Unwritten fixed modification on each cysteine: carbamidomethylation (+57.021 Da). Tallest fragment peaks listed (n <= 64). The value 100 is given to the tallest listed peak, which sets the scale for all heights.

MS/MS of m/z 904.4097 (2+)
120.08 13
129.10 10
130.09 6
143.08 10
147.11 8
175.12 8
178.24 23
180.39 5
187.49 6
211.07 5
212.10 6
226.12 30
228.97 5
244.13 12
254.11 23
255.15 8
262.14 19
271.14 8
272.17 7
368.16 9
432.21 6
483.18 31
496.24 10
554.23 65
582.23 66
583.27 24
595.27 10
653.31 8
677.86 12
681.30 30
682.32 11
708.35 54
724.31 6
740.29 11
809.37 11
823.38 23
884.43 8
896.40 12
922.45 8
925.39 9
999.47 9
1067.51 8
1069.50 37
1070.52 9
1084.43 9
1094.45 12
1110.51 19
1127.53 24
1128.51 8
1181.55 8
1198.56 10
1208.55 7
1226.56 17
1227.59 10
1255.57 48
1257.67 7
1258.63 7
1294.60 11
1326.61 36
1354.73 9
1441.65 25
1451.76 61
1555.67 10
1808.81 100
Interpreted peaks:
m/z 147.11: y1 +K
m/z 262.14: y2 +D
m/z 496.24: y4 +SF
m/z 583.27: y5 +S
m/z 884.43: y8 +STL
m/z 999.47: y9 +D
m/z 1127.53: y10 +Q
m/z 682.32: y12^2 +HV
m/z 582.23: b5
m/z 681.30: b6 +V
m/z 809.37: b7 +Q
m/z 129.10: y1-18
m/z 130.09: y1-17
m/z 244.13: y2-18
m/z 1110.51: y10-17
m/z 1094.45: b10-18
m/z 554.23: a5
m/z 653.31: a6
m/z 120.08: Imm-F
Shortlist: {"(pyro)-QAFDHVQDSTLSSFDK": 0.99}
PTMs: cyclisation to pyroglutamate on the N-terminus | Precursor error: -0.7 ppm | Share of listed intensity explained: 32% | Bonds covered: 9 of 15 | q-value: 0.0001 | Protein: Ankyrin-1-like isoform X1 (LOC113497879, A0A7E5VYS0) | Residues: 2398-2413 | Taxon: Trichoplusia ni | Precursor neutral mass: 1806.805 Da | Stretches of unproven order: Q1-D4, S9-L11, S13-F14

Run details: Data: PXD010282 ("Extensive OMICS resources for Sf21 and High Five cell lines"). Species listed for the study: Spodoptera frugiperda and Trichoplusia ni. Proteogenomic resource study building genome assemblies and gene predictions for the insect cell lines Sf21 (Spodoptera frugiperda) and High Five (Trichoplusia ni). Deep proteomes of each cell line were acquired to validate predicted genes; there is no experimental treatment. Recorded for this sample: strain: High Five; material: cells; extract: tryptic peptides, high pH reversed-phase prefractionated; method: MaxQuant Andromeda peak list, HCD FTMS. Enzyme used for proteolysis: trypsin. Fragment m/z values are singly charged equivalents where a charge could be assigned, and as recorded otherwise.